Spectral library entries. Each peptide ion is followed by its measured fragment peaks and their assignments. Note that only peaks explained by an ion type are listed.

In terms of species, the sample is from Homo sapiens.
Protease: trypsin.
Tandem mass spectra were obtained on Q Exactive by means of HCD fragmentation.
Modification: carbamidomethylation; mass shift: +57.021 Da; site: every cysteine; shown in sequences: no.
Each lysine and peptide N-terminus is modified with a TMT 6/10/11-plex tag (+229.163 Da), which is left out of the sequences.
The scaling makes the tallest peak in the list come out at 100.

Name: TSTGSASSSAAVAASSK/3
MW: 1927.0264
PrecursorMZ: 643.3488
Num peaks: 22
159.076 14 internal TG
171.113 13 internal AV
230.171 63 intact tag
376.276 83 y1
463.308 53 y2
550.341 87 y3
576.322 18 b4
621.377 90 y4
645.341 23 b5-18
663.352 46 b5
692.414 100 y5
716.376 14 b6-18
734.390 78 b6
791.482 24 y6
803.409 14 b7-18
821.417 25 b7
890.441 15 b8-18
908.453 13 b8
977.476 24 b9-18
995.487 17 b9
1066.525 17 b10
1137.560 33 b11
Estimated confidence: near certain, 99%

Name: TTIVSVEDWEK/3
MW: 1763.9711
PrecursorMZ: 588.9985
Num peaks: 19
159.092 83 Imm-W
159.113 18 internal VS-28
187.108 11 internal VS
230.170 80 intact tag
331.218 25 b1
376.276 100 y1
414.254 11 b2-18
432.265 57 b2
487.308 17 y2-18
505.318 97 y2
517.355 17 a3
527.340 10 b3-18
545.350 86 b3
644.418 61 b4
691.397 32 y3
713.439 63 b5-18
731.450 51 b5
806.422 24 y4
1074.588 20 b8
Estimated confidence: near certain, 99%

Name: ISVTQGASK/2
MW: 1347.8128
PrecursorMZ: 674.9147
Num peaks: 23
230.170 100 intact tag
315.259 28 a1
343.254 32 b1
376.276 21 y1
430.286 29 b2
463.307 16 y2
501.360 13 a3
511.346 7 b3-18
529.355 17 b3
534.346 8 y3
591.366 30 y4
630.404 12 b4
665.905 11 parent-18^2
702.397 8 y5-17
719.425 15 y5
730.467 5 a5
758.460 12 b5
815.481 13 b6
820.471 23 y6
886.522 11 b7
919.543 7 y7
973.549 6 b8
1006.573 37 y8
Estimated confidence: near certain, 99%